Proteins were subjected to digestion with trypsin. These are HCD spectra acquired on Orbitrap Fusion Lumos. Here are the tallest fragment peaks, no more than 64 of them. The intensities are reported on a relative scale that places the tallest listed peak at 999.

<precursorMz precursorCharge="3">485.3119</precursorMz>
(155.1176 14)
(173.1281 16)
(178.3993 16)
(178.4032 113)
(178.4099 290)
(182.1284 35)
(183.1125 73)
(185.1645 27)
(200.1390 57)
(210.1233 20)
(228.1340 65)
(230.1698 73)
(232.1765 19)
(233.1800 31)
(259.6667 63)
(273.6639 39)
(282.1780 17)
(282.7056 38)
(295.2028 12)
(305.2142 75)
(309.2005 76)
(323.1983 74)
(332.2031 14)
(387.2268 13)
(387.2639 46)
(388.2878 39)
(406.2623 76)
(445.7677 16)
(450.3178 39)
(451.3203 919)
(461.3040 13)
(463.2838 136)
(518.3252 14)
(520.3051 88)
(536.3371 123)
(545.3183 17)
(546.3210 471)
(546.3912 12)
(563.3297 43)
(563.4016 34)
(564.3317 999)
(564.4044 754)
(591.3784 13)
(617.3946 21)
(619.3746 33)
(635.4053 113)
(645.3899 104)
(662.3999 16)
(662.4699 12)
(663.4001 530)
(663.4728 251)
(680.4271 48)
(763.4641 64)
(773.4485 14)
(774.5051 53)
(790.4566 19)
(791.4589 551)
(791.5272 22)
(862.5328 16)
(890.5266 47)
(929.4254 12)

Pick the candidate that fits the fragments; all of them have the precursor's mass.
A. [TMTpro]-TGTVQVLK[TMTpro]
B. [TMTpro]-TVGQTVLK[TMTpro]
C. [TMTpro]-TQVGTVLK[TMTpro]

[TMTpro]-TGTVQVLK[TMTpro], candidate A. The b and y ions that match come to 11 for A, 7 for B and 7 for C.

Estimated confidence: confident
Fragment matches:
y1 451.3203
y2 564.4044
y2^2 282.7056
y3 663.4728
y4 791.5272
b1 406.2623
b2 463.2838
b3 564.3317
b4 663.4001
b5 791.4589
b6 890.5266
y2-H2O 546.3912
y4-NH3 774.5051
b3-H2O 546.3210
b4-H2O 645.3899
b5-H2O 773.4485
a3 536.3371
a4 635.4053
a5 763.4641
a6 862.5328
int VQ-CO 200.1390
int VQ 228.1340
cleaved tag 305.2142